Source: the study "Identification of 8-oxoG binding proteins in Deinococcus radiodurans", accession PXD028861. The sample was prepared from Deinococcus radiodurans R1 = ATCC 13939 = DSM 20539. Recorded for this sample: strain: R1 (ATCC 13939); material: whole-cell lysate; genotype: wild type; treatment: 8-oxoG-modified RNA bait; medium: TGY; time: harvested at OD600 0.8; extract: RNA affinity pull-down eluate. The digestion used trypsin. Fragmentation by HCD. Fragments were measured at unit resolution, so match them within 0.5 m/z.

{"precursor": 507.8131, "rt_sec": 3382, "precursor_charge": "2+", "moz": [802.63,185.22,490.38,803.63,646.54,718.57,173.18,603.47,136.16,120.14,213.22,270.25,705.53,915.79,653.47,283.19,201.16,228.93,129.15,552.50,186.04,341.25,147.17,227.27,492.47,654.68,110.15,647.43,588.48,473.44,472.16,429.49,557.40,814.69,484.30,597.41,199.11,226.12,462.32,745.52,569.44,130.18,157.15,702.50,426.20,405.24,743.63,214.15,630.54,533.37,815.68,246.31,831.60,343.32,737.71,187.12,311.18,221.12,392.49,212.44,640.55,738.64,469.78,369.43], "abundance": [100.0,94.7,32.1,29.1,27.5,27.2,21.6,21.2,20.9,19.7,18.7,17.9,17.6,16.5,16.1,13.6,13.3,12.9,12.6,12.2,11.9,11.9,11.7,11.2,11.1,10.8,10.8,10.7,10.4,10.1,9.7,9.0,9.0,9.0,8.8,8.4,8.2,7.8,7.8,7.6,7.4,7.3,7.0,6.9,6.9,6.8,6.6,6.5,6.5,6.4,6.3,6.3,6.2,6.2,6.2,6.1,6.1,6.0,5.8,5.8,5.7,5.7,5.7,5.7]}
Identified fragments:
  147.17 y1
  246.31 y2
  462.32 y4
  533.37 y5
  646.54 y6
  745.52 y7
  802.63 y8
  915.79 y9
  213.22 b2
  270.25 b3
  369.43 b4
  640.55 b7
  129.15 y1-18
  185.22 a2
  341.25 a4
  647.43 y6 13C
  803.63 y8 13C
Best candidate: VIGVLASEVK [confident, 99%]
Molecular formula: C46H83N11O14
Calculated monoisotopic mass: 1013.6121 Da
Intensity explained: 44%
Backbone bonds with an ion: 9 of 9
Species: Deinococcus radiodurans